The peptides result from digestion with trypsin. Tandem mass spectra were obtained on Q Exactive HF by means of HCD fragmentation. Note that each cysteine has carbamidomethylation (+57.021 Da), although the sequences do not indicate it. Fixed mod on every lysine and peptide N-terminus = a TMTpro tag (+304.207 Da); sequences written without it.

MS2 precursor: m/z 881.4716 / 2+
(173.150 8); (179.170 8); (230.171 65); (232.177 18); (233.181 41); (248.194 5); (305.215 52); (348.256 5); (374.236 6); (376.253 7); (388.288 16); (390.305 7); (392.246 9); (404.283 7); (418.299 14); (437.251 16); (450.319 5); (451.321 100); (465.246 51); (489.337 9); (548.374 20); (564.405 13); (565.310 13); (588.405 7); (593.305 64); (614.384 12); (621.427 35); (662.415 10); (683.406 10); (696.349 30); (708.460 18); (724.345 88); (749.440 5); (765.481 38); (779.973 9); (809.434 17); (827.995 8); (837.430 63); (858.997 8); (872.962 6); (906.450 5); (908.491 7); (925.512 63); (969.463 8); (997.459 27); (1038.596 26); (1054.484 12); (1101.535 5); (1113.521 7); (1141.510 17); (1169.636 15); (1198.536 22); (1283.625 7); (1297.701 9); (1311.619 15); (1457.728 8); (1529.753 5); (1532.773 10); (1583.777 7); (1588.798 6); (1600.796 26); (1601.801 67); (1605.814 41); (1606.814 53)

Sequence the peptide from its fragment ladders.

The neutral mass of the precursor (m/z 881.4716, 2+) is 1760.929 Da.

y ions read from the C-terminal end; the starting point is water plus a proton (19.018):
y1 451.321: +432.303 = K(+304.21)
y2 564.405: +113.084 = L/I
y3 621.427: +57.022 = G
y4 708.460: +87.033 = S
y5 765.481: +57.021 = G
y6 925.512: +160.031 = C(+57.02)
y7 1038.596: +113.084 = L/I
y8 1169.636: +131.040 = M
y9 1297.701: +128.065 = Q
Last y ion to whole peptide (MH+): 464.23 = C(+57.02) with the terminal +304.21

The b-ion series, read from the N-terminus, with a start of 1.007 (one proton):
b1 465.246: +464.239 = C(+57.02) with the terminal +304.21
b2 593.305: +128.059 = Q
b3 724.345: +131.040 = M
b4 837.430: +113.085 = L/I
b5 997.459: +160.029 = C(+57.02)
b6 1054.484: +57.025 = G
b7 1141.510: +87.026 = S
b8 1198.536: +57.026 = G
b9 1311.619: +113.083 = L/I
Difference between MH+ less water and the last b ion: 432.31 = K(+304.21)

Match: CQMICGSGLK, calculated mass 1760.923 Da. These steps cannot tell L from I.

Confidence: very strong
Interpreted peaks: whole tag 305.215, y5-18^2 374.236, a1 437.251, y1 451.321, b1 465.246, y2 564.405, a2 565.310, b2 593.305, y3 621.427, a3 696.349, y4 708.460, b3 724.345, y5 765.481, a4 809.434, b4 837.430, precursor-17^2 872.962, y6-17 908.491, y6 925.512, a5 969.463, b5 997.459, y7 1038.596, b6 1054.484, a7 1113.521, b7 1141.510, y8 1169.636, b8 1198.536, a9 1283.625, y9 1297.701, b9 1311.619